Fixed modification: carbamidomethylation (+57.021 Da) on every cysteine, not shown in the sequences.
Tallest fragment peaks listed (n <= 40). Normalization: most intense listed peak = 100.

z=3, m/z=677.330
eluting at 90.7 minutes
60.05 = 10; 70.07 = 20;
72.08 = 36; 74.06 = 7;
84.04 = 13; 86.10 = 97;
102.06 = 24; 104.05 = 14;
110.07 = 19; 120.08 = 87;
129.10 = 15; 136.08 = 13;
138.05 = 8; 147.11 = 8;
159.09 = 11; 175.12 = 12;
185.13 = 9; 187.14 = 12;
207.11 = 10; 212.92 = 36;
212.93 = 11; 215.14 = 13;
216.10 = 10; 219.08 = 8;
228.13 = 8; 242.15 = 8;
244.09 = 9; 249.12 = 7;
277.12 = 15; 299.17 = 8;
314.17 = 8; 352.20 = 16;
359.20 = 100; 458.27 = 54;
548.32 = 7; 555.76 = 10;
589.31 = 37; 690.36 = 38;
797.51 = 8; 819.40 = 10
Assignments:
y1+	175.12
y3+	359.20
y4+	458.27
y5+	589.31
y6+	690.36
y7+	819.40
b2+	215.14
b3+	352.20
b5+	548.32
a1+	74.06
a2+	187.14
internal NE-CO	216.10
internal NE	244.09
internal FE-CO	249.12
internal FE	277.12
imm. S	60.05
imm. P	70.07
imm. V	72.08
imm. E-H2O	84.04
imm. L/I	86.10
imm. E	102.06
imm. M	104.05
imm. H	110.07
imm. F	120.08
imm. W	159.09
First choice: TIHPVWNESFETMVPSR (99%)
Modified residues: none | Molecular formula: C91H136N24O27S | Share of listed intensity explained: 80% | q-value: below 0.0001 | From protein: Transmembrane protein (CNAG_01824, J9W1P9) | Location: 1180-1196 | Residues whose order the peaks leave open: T1-I2, P4-V5, W6-F10, P15-S16

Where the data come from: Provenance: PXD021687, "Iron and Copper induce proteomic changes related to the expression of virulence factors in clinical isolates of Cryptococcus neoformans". The specimen is from Cryptococcus neoformans VNI. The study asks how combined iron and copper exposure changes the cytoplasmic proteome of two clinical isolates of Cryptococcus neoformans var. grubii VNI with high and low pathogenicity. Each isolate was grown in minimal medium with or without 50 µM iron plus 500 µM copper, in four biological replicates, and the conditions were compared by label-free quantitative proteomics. Experimental condition: strain: clinical isolate 2807 (VNI); material: cytoplasmic protein extract of yeast cells; medium: minimal medium. enzyme=trypsin. Data acquired on Q Exactive HF.